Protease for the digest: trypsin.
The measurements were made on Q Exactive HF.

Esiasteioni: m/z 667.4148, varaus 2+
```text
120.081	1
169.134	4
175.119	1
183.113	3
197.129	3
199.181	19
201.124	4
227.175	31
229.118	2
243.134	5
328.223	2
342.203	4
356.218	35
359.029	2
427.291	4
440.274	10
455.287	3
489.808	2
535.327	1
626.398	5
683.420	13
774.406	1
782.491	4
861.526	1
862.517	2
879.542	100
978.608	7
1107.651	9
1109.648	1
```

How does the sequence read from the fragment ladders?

Charge 2+ and m/z 667.4148 put the neutral mass of the precursor at 1332.815 Da.

For the y series, read from the C-terminus and start from water plus a proton (19.018):
y1 175.119: +156.101 = R
y(n) 626.398: +451.279 = unidentified residues
y(n) 683.420: +57.022 = G
y(n) 782.491: +99.071 = V
y(n) 879.542: +97.051 = P
y(n) 978.608: +99.066 = V
y(n) 1107.651: +129.043 = E
Delta mass, final y ion to intact peptide (MH+): 226.17 = maybe L/I + L/I

b ladder as read from the N-terminus, with a proton (1.007) as the base:
b2 227.175: +226.168 = maybe L/I + L/I
b3 356.218: +129.043 = E
b4 455.287: +99.069 = V

Partial sequence: <gap 226.168>EVPVG<gap 451.279>R.

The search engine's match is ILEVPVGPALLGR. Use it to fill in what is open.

IL accounts for the 226.168 gap (calc. 226.168).
PALLG accounts for the 451.279 gap (calc. 451.279).
Calculated mass 1332.813 Da; observed 1332.815 Da.

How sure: 99%
Explained peaks:
175.119 y1
626.398 y6
683.420 y7
782.491 y8
879.542 y9
440.274 y9^2+
978.608 y10
489.808 y10^2+
1107.651 y11
227.175 b2
356.218 b3
455.287 b4
862.517 y9-17
199.181 a2
328.223 a3
427.291 a4
169.134 internal-VP-28
197.129 internal-VP
201.124 internal-EV-28
229.118 internal-EV
243.134 internal-LE
342.203 internal-LEV
535.327 internal-PVGPAL